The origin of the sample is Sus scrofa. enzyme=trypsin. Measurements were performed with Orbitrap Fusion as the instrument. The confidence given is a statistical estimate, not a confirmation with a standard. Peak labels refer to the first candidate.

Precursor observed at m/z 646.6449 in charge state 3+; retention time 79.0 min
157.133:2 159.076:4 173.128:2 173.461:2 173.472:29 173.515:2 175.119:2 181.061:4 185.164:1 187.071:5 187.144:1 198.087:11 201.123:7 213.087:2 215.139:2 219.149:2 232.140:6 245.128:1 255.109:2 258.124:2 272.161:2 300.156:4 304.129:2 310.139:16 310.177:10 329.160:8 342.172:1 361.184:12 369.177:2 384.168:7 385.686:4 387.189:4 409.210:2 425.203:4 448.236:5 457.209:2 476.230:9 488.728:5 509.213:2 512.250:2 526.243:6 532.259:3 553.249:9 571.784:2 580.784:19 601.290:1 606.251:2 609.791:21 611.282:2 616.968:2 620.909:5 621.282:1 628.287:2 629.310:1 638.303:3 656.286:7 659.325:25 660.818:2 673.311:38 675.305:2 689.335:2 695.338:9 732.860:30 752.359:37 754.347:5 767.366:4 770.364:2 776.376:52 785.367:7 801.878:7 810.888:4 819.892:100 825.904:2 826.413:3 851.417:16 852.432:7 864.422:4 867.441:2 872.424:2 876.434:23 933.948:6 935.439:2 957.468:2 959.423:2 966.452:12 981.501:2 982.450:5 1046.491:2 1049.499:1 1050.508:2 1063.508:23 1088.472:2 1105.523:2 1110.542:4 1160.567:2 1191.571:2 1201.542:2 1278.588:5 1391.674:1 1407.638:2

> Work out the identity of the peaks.
y1 +R 175.119
y2 +G 232.140
y3 +E 361.184
y6 +RGD 689.335
y9^2 +SAE 488.728
y10^2 +E 553.249
y11^2 +I 609.791
y12^2 +V 659.325
y13^2 +F 732.860
y14^2 +S 776.376
y15^2 +S 819.892
y16^2 +I 876.434
y17^2 +D 933.948
b2 +AD 187.071
b3 +I 300.156
b4 +S 387.189
y9-17 959.423
y10-17 1088.472
y11-17 1201.542
y14-18^2 767.366
y15-18^2 810.888
b4-18 369.177
a2 159.076
a3 272.161
int(IS-28) 173.128
int(IS) 201.123
int(RGD) 329.160

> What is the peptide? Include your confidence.
ADISSFVIESAERGDEGR, confident, 99%

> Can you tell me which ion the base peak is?
The peak at m/z 819.892 is the ion y15^2, which here means the last 15 residues (SSFVIESAERGDEGR), charge 2+.

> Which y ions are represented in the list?
y1, y2, y3, y6, y9, y10, y11, y12, y13, y14, y15, y16 and y17.